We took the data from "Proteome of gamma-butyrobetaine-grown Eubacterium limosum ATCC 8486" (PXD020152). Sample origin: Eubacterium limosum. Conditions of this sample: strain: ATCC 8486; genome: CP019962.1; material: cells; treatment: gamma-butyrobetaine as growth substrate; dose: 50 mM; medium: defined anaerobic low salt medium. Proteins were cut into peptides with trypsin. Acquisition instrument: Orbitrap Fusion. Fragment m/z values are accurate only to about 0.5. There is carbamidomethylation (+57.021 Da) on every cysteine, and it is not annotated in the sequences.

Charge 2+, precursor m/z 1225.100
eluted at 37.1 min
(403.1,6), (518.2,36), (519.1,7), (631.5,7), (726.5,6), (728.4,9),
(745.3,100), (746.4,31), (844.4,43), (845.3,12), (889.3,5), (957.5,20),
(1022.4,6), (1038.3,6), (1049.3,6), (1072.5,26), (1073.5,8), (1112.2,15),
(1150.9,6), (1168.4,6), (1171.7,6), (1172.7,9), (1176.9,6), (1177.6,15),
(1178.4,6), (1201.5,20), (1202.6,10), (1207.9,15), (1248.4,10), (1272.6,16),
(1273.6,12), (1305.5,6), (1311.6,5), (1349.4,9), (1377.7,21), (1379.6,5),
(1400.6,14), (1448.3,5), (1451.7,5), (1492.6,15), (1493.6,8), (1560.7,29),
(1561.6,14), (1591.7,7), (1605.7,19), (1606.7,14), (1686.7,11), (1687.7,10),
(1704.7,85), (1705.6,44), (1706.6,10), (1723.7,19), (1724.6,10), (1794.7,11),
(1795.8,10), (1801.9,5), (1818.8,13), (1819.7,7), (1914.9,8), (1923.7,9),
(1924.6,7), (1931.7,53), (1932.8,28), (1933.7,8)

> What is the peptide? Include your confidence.
IIEGLEAYCQAEDLVNIDEVR
P(correct): 0.99
Not ruled out: none in contention

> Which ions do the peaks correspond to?
y3 403.1, y4 518.2, y6 745.3, y7 844.4, y8 957.5, y9 1072.5, y10 1201.5, y11 1272.6, y12 1400.6, y13 1560.7, y14 1723.7, y15 1794.7, y16 1923.7, y19(2+) 1112.2, y20(2+) 1168.4, b7 726.5, b8 889.3, b9 1049.3, b10 1177.6, b11 1248.4, b12 1377.7, b13 1492.6, b14 1605.7, b15 1704.7, b16 1818.8, b17 1931.7, y18-18(2+) 1038.3, b15-18 1686.7, b16-17 1801.9, b17-17 1914.9, y4 M+1 519.1, y6 M+1 746.4, y7 M+1 845.3, y9 M+1 1073.5, y10 M+1 1202.6, y11 M+1 1273.6, b13 M+1 1493.6, y13 M+1 1561.6, b14 M+1 1606.7, b15 M+1 1705.6, y14 M+1 1724.6, y15 M+1 1795.8, b16 M+1 1819.7, y16 M+1 1924.6, b17 M+1 1932.8

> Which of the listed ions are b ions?
b7, b8, b9, b10, b11, b12, b13, b14, b15, b16 and b17.

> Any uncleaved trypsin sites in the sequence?
There are none.

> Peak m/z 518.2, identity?
What appears at m/z 518.2 is y4, namely the last 4 residues (DEVR), charge 1+.

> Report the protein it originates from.
Dihydroorotate dehydrogenase (pyrD, A0AAC9QSY9), residues 278 to 298.